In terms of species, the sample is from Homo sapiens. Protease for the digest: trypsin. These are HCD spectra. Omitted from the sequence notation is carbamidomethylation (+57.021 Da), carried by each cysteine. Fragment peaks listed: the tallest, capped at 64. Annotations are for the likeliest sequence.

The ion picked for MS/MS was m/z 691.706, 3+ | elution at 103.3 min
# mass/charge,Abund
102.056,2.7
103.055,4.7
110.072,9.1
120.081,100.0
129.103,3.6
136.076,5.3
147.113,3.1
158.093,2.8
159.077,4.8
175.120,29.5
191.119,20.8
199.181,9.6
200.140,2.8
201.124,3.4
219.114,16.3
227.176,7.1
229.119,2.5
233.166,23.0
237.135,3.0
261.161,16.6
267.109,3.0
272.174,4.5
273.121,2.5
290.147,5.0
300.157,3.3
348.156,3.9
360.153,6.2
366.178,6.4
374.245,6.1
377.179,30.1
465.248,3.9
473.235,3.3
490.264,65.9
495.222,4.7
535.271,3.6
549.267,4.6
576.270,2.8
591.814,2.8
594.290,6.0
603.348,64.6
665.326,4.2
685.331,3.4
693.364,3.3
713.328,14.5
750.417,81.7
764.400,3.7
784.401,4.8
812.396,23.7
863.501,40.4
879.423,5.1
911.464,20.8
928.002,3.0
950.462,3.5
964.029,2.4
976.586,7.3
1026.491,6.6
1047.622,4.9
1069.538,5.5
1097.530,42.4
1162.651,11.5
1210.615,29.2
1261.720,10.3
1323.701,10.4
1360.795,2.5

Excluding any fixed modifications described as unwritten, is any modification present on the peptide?
Yes, it is modified: deamidation on N9.

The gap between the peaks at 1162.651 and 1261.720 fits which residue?
The peaks are 99.069 apart, matching valine (V) with residue mass 99.068.

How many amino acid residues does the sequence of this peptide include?
18 residues.

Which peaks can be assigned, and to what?
y1 +R (175.12) | y2 +D (290.15) | y3 +S (377.18) | y4 +L (490.26) | y5 +L (603.35) | y6 +F (750.42) | y7 +L (863.50) | y8 +I (976.59) | y9 +A (1047.62) | y10 +N[+0.9840] (1162.65) | y11 +V (1261.72) | y12 +V (1360.80) | y16²⁺ (928.00) | b2 +FA (219.11) | b3 +E (348.16) | b5 +VE (576.27) | b6 +H (713.33) | b7 +V (812.40) | b8 +V (911.46) | b9 +N[+0.9840] (1026.49) | b10 +A (1097.53) | b10²⁺ (549.27) | b11 +I (1210.62) | b12 +L (1323.70) | y1-NH3 (158.09) | y2-NH3 (273.12) | y3-NH3 (360.15) | y4-NH3 (473.24) | a2 (191.12) | a6 (685.33) | a7 (784.40) | a10 (1069.54) | int IL-CO (199.18) | int LS (201.12) | int IL (227.18) | int EV (229.12) | int LF-CO (233.17) | int HV (237.14) | int LF (261.16) | int EH (267.11) | int AEV (300.16) | int VEH (366.18) | int ILF (374.25) | int VEHV (465.25) | int EVEH (495.22) | Imm-E (102.06) | Imm-H (110.07) | Imm-F (120.08)

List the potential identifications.
FAEVEHVVN[+0.9840]AILFLLSDR - 0.99

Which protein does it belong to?
L-xylulose reductase (DCXR, Q7Z4W1), residues 209 to 226.

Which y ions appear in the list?
y1, y2, y3, y4, y5, y6, y7, y8, y9, y10, y11, y12 and y16.

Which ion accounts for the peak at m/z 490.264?
What appears at m/z 490.264 is y4, namely the last 4 residues (LSDR), charge 1+.

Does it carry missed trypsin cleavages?
Missed cleavages: none.